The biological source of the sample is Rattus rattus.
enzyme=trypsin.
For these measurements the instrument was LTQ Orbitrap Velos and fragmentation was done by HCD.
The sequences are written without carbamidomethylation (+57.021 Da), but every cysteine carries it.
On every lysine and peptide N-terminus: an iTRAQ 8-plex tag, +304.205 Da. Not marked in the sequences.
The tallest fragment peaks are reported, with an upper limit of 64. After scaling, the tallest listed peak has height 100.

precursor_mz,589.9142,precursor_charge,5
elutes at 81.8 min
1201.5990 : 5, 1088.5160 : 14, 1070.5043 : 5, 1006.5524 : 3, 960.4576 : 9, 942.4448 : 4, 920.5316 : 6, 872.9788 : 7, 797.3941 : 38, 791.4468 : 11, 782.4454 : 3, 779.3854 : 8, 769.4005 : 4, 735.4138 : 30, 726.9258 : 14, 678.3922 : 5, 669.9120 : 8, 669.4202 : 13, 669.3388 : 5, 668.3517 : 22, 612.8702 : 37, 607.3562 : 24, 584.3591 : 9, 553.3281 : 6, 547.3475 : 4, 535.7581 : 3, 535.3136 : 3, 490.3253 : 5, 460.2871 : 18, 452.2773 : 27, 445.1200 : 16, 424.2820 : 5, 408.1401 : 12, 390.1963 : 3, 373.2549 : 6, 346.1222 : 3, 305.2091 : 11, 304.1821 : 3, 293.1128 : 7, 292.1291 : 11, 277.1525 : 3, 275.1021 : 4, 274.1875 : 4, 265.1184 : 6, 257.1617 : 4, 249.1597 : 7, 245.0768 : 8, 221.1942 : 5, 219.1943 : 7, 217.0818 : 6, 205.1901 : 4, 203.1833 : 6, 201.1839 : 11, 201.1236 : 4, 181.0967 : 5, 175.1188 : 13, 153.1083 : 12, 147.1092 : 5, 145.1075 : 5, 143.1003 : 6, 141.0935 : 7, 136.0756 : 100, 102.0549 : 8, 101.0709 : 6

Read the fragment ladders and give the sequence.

In neutral form, the 5+ precursor at m/z 589.9142 has a mass of 2944.535 Da.

y series read C-terminus first; origin at water plus a proton (19.018):
y1 175.1188: +156.1010 = R
y2 274.1875: +99.0687 = V
y3 373.2549: +99.0674 = V
y4 460.2871: +87.0322 = S
y5 607.3562: +147.0691 = F
y6 678.3922: +71.0360 = A
y7 735.4138: +57.0216 = G
From the last y ion to the intact peptide (MH+): 2210.13 = a gap that this step does not resolve

In the b series, reading runs from the N-terminus and begins at a proton (1.007):
b1 452.2773: +451.2700 = F with the terminal +304.21
b2 553.3281: +101.0508 = T
b3 668.3517: +115.0236 = D
b4 797.3941: +129.0424 = E
b5 960.4576: +163.0635 = Y
b6 1088.5160: +128.0584 = Q
b7 1201.5990: +113.0830 = L/I

Given the precursor mass, the b ion at 1201.5990 and the y ion at 735.4138 break bonds that are 1009.54 apart: a gap that this step does not resolve

The steps fix FTDEYQL[gap 1009.54]GAFSVVR, where a mass stands for residues that they leave open. Mass does not tell L from I, so L stands for either.

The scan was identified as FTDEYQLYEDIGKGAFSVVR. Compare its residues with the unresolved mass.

- YEDIGK[iTRAQ8plex]: calculated 1009.539, observed 1009.54
Its calculated mass is 2944.543 Da, and the precursor gives 2944.535.

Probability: 0.99
Annotated peaks:
* 101.0709 = imm(Q)
* 102.0549 = imm(E)
* 136.0756 = imm(Y)
* 175.1188 = y1
* 217.0818 = int. TD
* 245.0768 = int. DE
* 249.1597 = int. LY-CO
* 257.1617 = y2-NH3
* 265.1184 = int. EY-CO
* 274.1875 = y2
* 275.1021 = int. EY-H2O
* 277.1525 = int. LY
* 292.1291 = int. YQ
* 293.1128 = int. EY
* 304.1821 = y5++
* 305.2091 = intact tag
* 346.1222 = int. TDE
* 373.2549 = y3
* 408.1401 = int. DEY
* 424.2820 = a1
* 452.2773 = b1
* 460.2871 = y4
* 490.3253 = int. GK
* 535.3136 = b2-H2O
* 547.3475 = int. GKG
* 553.3281 = b2
* 584.3591 = y8++
* 607.3562 = y5
* 612.8702 = y9++
* 668.3517 = b3
* 678.3922 = y6
* 726.9258 = y11++
* 735.4138 = y7
* 769.4005 = a4
* 779.3854 = b4-H2O
* 782.4454 = y12-H2O++
* 791.4468 = y12++
* 797.3941 = b4
* 872.9788 = y13++
* 942.4448 = b5-H2O
* 960.4576 = b5
* 1070.5043 = b6-H2O
* 1088.5160 = b6
* 1201.5990 = b7